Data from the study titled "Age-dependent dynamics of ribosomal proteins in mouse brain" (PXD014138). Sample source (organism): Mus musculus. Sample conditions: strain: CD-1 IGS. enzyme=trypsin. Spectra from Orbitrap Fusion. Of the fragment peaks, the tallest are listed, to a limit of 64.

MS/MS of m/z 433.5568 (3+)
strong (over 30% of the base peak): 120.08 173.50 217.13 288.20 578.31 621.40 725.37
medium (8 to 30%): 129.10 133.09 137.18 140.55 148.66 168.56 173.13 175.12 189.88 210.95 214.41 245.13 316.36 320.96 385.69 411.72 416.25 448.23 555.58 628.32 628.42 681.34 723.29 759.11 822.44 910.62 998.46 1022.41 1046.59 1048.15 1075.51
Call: ESFLPFSMGKR [highly likely]
Precursor mass error: -0.2 ppm | Observed mass: 1297.649 Da | Order not fixed by the main ion series: E1-L4, S7-K10
Fragment matches: immonium F 120.08 | y1 175.12 | y7++ 411.72 | y5 578.31 | y6 725.37 | y7 822.44